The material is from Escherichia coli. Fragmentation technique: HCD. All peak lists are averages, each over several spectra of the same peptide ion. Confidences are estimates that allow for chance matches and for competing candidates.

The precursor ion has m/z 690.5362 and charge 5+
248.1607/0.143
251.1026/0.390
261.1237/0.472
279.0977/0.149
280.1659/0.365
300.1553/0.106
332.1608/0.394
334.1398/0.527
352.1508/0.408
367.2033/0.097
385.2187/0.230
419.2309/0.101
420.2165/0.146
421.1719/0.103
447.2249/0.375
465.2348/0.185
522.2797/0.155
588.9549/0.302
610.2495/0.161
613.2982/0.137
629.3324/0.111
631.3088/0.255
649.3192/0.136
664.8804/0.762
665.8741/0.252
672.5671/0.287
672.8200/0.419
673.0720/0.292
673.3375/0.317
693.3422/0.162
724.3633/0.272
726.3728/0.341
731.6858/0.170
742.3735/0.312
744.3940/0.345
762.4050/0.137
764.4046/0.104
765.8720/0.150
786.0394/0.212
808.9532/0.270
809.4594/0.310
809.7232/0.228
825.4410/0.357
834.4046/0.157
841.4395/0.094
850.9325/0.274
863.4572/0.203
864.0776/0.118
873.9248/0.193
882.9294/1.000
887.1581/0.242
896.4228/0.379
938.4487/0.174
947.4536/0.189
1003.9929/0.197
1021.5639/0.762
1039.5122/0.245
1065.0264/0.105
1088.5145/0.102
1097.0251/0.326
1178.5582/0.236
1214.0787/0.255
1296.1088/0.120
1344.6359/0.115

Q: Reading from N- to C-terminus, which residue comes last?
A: It is lysine (K).

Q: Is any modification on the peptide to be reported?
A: Reportable modification: yes; oxidation on M23.

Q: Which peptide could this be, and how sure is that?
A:
1) SYTLPSLPYAYDALEPHFDKQTM[+15.9949]EIHHTK, probability 99%

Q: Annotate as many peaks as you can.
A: 248.16 = y2 | 251.10 = b2 | 261.12 = int PY | 279.10 = int YD | 300.16 = int DAL | 332.16 = int PYA | 334.14 = b3-H2O | 352.15 = b3 | 367.20 = y3-H2O | 385.22 = y3 | 421.17 = int AYDA | 447.22 = b4-H2O | 465.23 = b4 | 522.28 = y4 | 588.95 = y14(3+) | 610.25 = int PYAYD | 629.33 = int PSLPYA | 631.31 = b6-H2O | 649.32 = b6 | 693.34 = y17(3+) | 731.69 = y18(3+) | 744.39 = b7-H2O | 762.41 = b7 | 764.40 = y6 | 765.87 = y12(2+) | 786.04 = y19(3+) | 809.72 = y20(3+) | 834.40 = y13(2+) | 841.44 = b8-H2O | 850.93 = y14-CH4SO(2+) | 864.08 = y21(3+) | 873.92 = y14-H2O(2+) | 882.93 = y14(2+) | 896.42 = y22(3+) | 938.45 = y15-H2O(2+) | 947.45 = y15(2+) | 1003.99 = y16(2+) | 1039.51 = y17(2+) | 1065.03 = y18-CH4SO(2+) | 1088.51 = y18-NH3(2+) | 1097.03 = y18(2+) | 1178.56 = y19(2+) | 1214.08 = y20(2+)

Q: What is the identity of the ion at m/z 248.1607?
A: You are looking at y2 at m/z 248.1607, which corresponds to the last 2 residues (TK), charge 1+.

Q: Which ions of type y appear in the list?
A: y2, y3, y4, y6, y12, y13, y14, y15, y16, y17, y18, y19, y20, y21 and y22.

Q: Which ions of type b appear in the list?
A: b2, b3, b4, b6 and b7.

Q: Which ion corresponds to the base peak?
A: Assignment for m/z 882.9294: y14(2+), i.e. the last 14 residues (PHFDKQTMEIHHTK), charge 2+.